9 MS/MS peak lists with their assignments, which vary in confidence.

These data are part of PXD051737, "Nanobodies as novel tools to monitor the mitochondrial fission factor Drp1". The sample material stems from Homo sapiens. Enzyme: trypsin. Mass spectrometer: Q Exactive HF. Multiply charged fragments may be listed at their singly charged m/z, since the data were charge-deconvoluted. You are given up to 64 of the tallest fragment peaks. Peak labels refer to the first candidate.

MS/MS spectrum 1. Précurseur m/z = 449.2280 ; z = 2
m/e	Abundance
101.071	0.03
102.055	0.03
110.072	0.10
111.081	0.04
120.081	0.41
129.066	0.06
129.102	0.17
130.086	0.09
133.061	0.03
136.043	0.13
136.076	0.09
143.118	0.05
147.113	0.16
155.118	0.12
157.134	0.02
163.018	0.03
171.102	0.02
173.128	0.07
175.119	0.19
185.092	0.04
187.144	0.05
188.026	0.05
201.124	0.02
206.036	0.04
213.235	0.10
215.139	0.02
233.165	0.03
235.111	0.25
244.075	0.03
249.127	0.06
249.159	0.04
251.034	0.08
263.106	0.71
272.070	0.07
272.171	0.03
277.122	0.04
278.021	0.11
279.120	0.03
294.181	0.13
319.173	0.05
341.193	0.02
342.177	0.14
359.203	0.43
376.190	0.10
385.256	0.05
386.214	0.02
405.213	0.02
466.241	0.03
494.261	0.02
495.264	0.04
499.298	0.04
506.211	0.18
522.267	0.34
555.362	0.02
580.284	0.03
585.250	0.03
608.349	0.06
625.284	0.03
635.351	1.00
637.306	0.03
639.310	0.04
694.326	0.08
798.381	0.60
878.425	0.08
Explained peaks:
y1 +R: 175.119
y3 +PS: 359.203
y4 +Y: 522.267
y5 +L: 635.351
y6 +M[Dioxidation]: 798.381
b2 +VM[Dioxidation]: 263.106
b3 +L: 376.190
y3-H2O: 341.193
y3-NH3: 342.177
a2: 235.111
int(PS): 185.092
int(M[Dioxidation]L-CO): 249.127
int(M[Dioxidation]L): 277.122
imm Y: 136.076
Proposed peptide: VM[Dioxidation]LYPSR
Conf.: probable
Close rivals: nothing close
Organism: Homo sapiens
Precursor neutral mass: 896.441 Da

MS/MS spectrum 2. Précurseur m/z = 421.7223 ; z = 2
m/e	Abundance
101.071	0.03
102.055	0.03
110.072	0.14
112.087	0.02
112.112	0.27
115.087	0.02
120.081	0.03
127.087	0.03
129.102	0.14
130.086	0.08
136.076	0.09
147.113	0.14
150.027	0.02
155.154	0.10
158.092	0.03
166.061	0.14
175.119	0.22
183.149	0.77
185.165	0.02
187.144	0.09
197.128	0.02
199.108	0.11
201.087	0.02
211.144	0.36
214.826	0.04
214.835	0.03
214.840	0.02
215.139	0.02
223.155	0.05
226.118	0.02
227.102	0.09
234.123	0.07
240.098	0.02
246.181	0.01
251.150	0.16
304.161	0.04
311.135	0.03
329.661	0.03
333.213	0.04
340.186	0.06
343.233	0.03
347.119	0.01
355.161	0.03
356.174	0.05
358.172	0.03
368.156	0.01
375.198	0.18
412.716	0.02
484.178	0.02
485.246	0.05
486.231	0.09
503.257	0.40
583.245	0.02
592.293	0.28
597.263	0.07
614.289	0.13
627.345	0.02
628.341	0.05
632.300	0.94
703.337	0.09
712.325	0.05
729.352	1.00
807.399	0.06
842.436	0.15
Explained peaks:
y1 +R: 175.119
y2 +E: 304.161
y3 +A: 375.198
y4 +Q: 503.257
y5 +E: 632.300
y6 +A: 703.337
b2 +[Delta:H(2)C(2)]-LA: 211.144
b3 +E: 340.186
y1-NH3: 158.092
y3-NH3: 358.172
y4-H2O: 485.246
y4-NH3: 486.231
y5-H2O: 614.289
a1: 112.112
a2: 183.149
parent-H2O^2+: 412.716
parent: 842.436
int(AE): 201.087
imm Q: 101.071
imm E: 102.055
imm R-NH3: 112.087
Proposed peptide: [Delta:H(2)C(2)]-LAEQAER
Conf.: uncertain
Close rivals: nothing close
Precursor neutral mass: 841.430 Da

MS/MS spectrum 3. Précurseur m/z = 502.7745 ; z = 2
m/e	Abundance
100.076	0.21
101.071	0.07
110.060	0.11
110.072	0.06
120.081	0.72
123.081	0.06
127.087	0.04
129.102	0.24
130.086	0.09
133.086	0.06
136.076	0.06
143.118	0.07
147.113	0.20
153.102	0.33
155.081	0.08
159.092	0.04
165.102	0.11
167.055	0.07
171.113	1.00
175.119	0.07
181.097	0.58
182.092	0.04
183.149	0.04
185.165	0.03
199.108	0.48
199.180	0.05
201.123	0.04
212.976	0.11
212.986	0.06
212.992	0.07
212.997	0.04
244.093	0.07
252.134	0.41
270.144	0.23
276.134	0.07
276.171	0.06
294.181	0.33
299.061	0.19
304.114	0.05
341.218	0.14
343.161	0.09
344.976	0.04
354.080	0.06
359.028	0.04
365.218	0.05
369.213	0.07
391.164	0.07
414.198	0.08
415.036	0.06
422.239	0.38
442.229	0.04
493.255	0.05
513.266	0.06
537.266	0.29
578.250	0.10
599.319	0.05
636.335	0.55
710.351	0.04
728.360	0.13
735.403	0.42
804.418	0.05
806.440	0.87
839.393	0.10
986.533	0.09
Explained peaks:
y1 +K: 147.113
y2 +F: 294.181
y3 +A: 365.218
y4 +G: 422.239
y5 +D: 537.266
y6 +V: 636.335
y7 +V: 735.403
y8 +A: 806.440
b2 +[Delta:H(2)C(2)]-AT: 199.108
b3 +A: 270.144
b4 +V: 369.213
y1-H2O: 129.102
y1-NH3: 130.086
y2-H2O: 276.171
b2-H2O: 181.097
b3-H2O: 252.134
a2: 171.113
a4: 341.218
int(DGA): 244.093
int(GAF): 276.134
int(VDGA): 343.161
int(DGAF): 391.164
imm F: 120.081
Proposed peptide: [Delta:H(2)C(2)]-ATAVVDGAFK
Conf.: probable
Close rivals: nothing close
Organism: Homo sapiens
Precursor neutral mass: 1003.534 Da

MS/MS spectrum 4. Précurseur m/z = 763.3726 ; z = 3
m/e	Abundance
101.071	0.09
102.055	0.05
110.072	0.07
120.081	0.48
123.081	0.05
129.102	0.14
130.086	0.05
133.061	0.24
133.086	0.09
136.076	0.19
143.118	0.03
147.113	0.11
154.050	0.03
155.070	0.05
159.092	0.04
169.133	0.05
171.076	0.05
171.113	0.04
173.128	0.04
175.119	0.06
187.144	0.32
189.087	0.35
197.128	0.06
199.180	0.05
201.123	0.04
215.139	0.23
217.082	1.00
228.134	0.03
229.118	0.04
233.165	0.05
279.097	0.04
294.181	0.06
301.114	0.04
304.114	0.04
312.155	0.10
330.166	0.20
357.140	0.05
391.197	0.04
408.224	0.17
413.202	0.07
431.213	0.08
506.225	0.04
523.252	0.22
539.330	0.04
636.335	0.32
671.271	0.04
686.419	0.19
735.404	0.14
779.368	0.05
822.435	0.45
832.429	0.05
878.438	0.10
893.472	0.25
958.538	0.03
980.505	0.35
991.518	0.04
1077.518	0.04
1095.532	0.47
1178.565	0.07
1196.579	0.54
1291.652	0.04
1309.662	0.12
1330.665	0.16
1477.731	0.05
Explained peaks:
y1 +K: 147.113
y2 +F: 294.181
y3 +N: 408.224
y4 +D: 523.252
y5 +L: 636.335
y6 +V: 735.404
y7 +S: 822.435
y8 +A: 893.472
y9 +S: 980.505
y10 +D: 1095.532
y11 +T: 1196.579
y12 +L: 1309.662
y1-H2O: 129.102
y1-NH3: 130.086
y3-NH3: 391.197
y4-NH3: 506.225
y10-H2O: 1077.518
y11-H2O: 1178.565
y12-H2O: 1291.652
a1: 102.055
int(LT-CO): 187.144
int(SE-CO): 189.087
int(LT-H2O): 197.128
int(LD-CO): 201.123
int(LT): 215.139
int(SE): 217.082
int(LD): 229.118
int(TDS): 304.114
int(SEL-H2O): 312.155
int(SEL): 330.166
int(SELT): 431.213
imm F: 120.081
Proposed peptide: ETAM[Oxidation]IAKSELTDSASVLDNFK isolated at M+2
Conf.: probable
Close rivals: nothing close
Organism: Homo sapiens
Precursor neutral mass: 2287.096 Da (M+2 peak)

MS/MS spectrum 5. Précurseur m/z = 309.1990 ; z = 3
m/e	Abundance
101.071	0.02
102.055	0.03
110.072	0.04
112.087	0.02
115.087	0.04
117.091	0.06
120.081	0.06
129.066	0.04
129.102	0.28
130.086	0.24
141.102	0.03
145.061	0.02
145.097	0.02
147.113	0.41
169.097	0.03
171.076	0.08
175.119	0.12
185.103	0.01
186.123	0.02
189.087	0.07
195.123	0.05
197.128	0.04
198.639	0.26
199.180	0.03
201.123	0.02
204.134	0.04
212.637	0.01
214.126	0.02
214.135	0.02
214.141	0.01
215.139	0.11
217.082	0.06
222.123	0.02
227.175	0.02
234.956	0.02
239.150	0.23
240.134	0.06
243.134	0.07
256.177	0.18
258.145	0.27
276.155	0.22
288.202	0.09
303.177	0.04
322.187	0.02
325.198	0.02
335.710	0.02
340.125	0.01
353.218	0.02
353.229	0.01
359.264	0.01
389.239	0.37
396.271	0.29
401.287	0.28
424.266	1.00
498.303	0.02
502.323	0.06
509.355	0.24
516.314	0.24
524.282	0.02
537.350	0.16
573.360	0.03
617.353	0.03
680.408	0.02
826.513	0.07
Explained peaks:
y1 +K: 147.113
y2 +E: 276.155
y3 +I: 389.239
y3^2+: 195.123
y4 +I: 502.323
b2 +[Delta:H(2)C(2)]-AA: 169.097
b3 +R: 325.198
b4 +V: 424.266
b4^2+: 212.637
b5 +I: 537.350
y1-H2O: 129.102
y1-NH3: 130.086
y2-H2O: 258.145
a2: 141.102
a4: 396.271
a5: 509.355
int(II-CO): 199.180
int(IE-CO): 215.139
int(II): 227.175
int(IE): 243.134
int(RV): 256.177
imm E: 102.055
imm R-NH3: 112.087
Proposed peptide: [Delta:H(2)C(2)]-AARVIIEK
Conf.: probable
Close rivals: nothing close
Organism: Homo sapiens
Precursor neutral mass: 924.575 Da

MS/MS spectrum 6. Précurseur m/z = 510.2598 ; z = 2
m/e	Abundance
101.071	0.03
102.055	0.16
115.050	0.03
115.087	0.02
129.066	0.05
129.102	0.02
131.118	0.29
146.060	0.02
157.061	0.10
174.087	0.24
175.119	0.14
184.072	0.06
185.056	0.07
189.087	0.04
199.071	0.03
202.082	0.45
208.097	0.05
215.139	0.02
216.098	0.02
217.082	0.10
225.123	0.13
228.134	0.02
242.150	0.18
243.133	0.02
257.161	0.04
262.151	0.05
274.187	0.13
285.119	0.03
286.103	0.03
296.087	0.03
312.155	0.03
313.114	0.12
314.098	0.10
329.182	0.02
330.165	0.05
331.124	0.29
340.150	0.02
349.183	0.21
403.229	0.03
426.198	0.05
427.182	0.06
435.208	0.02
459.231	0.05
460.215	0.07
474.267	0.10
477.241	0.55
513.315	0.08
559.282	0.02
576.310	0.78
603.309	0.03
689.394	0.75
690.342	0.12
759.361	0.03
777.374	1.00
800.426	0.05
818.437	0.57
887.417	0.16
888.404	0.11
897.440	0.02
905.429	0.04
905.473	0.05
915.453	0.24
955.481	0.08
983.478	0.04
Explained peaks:
y1 +R: 175.119
y2 +S: 262.151
y3 +S: 349.183
y4 +Q: 477.241
y5 +V: 576.310
y6 +L: 689.394
y7 +E: 818.437
y8 +S: 905.473
b2 +NS: 202.082
b3 +E: 331.124
y4-H2O: 459.231
y4-NH3: 460.215
y5-NH3: 559.282
y7-H2O: 800.426
b2-H2O: 184.072
b2-NH3: 185.056
b3-H2O: 313.114
b3-NH3: 314.098
b4-H2O: 426.198
b4-NH3: 427.182
a2: 174.087
int(SE-CO): 189.087
int(SE-H2O): 199.071
int(EL-CO): 215.139
int(QS): 216.098
int(SE): 217.082
int(EL-H2O): 225.123
int(VQ): 228.134
int(EL): 243.133
int(SEL-H2O): 312.155
int(SEL): 330.165
imm Q: 101.071
imm E: 102.055
Proposed peptide: NSELVQSSR
Conf.: secure
Close rivals: nothing close
Organism: Homo sapiens
Precursor neutral mass: 1018.505 Da

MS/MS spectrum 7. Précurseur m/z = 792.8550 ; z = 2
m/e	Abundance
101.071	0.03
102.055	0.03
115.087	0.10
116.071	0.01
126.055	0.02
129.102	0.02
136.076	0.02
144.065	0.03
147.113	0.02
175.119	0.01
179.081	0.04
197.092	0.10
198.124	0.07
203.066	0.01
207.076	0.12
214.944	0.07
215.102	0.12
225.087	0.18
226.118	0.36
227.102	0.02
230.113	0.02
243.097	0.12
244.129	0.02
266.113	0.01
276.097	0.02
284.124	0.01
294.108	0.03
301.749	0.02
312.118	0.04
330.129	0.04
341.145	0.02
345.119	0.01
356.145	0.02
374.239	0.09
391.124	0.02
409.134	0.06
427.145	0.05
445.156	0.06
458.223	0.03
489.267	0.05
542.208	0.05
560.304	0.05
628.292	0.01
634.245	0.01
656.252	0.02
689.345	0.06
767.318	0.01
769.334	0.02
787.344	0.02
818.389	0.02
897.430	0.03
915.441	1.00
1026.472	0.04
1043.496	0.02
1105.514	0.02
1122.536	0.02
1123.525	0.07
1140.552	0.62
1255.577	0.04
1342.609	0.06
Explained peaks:
y1 +K: 147.113
y4 +GGL: 374.239
y5 +D: 489.267
y6 +A: 560.304
y7 +E: 689.345
y8 +E: 818.389
y9 +P: 915.441
y9^2+: 458.223
y10 +Q: 1043.496
y11 +P: 1140.552
y12 +D: 1255.577
y12^2+: 628.292
y13 +S: 1342.609
b2 +[Acetyl]-EA: 243.097
b3 +S: 330.129
b4 +D: 445.156
b5 +P: 542.208
b7 +QP: 767.318
y1-H2O: 129.102
y9-H2O: 897.430
y10-NH3: 1026.472
y11-H2O: 1122.536
y11-NH3: 1123.525
b2-H2O: 225.087
b3-H2O: 312.118
b4-H2O: 427.145
a1: 144.065
a2: 215.102
int(PQ-CO): 198.124
int(SD): 203.066
int(PQ): 226.118
int(PE): 227.102
int(DPQ): 341.145
int(PEE): 356.145
imm Q: 101.071
imm E: 102.055
Proposed peptide: [Acetyl]-EASDPQPEEADGGLK
Conf.: favoured
Close rivals: nothing close
Precursor neutral mass: 1583.695 Da

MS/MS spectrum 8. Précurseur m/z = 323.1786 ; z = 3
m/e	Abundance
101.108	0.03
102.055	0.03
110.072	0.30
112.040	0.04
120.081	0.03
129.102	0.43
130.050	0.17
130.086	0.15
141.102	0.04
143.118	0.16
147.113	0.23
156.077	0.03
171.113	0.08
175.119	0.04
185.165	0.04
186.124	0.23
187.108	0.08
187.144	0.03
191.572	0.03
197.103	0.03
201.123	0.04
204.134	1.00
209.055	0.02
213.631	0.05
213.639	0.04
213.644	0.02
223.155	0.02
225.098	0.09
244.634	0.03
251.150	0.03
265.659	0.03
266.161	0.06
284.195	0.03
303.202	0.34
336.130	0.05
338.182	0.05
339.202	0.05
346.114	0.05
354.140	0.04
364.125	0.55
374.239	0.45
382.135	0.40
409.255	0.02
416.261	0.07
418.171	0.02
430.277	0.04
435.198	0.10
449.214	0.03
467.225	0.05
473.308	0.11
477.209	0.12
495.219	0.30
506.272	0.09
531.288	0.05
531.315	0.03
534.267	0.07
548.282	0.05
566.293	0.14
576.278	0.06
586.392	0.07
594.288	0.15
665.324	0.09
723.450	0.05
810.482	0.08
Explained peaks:
y1 +K: 147.113
y3 +VQ: 374.239
y4 +V: 473.308
y5 +I: 586.392
y6 +H: 723.450
b1 +[Acetyl]-S: 130.050
b3 +DH: 382.135
b3^2+: 191.572
b4 +I: 495.219
b5 +V: 594.288
y1-H2O: 129.102
y1-NH3: 130.086
b3-H2O: 364.125
b4-H2O: 477.209
b5-H2O: 576.278
a1: 102.055
a3: 354.140
a4: 467.225
a5: 566.293
int(HI-CO): 223.155
int(HI): 251.150
imm K: 101.108
imm H: 110.072
Proposed peptide: [Acetyl]-SDHIVVQK
Conf.: favoured
Close rivals: nothing close
Precursor neutral mass: 966.514 Da

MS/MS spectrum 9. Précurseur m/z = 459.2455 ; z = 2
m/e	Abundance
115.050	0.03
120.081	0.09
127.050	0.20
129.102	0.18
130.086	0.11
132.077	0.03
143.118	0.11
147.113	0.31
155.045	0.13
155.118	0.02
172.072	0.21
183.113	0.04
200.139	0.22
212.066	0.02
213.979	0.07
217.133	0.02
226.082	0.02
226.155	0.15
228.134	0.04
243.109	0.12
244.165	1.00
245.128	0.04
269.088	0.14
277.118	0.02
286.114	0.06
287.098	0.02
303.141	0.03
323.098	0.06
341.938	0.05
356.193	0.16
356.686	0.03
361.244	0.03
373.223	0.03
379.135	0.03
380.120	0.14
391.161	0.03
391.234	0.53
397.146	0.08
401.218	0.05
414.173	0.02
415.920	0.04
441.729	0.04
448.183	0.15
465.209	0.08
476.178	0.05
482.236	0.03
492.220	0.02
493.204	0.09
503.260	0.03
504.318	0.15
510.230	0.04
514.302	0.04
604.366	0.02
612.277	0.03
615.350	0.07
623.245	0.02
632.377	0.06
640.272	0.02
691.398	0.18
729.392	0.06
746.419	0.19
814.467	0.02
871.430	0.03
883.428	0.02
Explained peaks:
y1 +K: 147.113
y2 +P: 244.165
y3 +F: 391.234
y4 +I: 504.318
y5 +Q: 632.377
y6 +N: 746.419
b2 +GN: 172.072
b3 +N: 286.114
b4 +Q: 414.173
y1-H2O: 129.102
y1-NH3: 130.086
y2-H2O: 226.155
y3-H2O: 373.223
y5-NH3: 615.350
y6-NH3: 729.392
b2-NH3: 155.045
b3-NH3: 269.088
b4-NH3: 397.146
b5-NH3: 510.230
int(FP-CO): 217.133
int(NQ): 243.109
int(FP): 245.128
int(NQI): 356.193
int(NQIF): 503.260
imm F: 120.081
Proposed peptide: GNNQIFPK
Conf.: secure
Close rivals: nothing close
Organism: Homo sapiens
Precursor neutral mass: 916.476 Da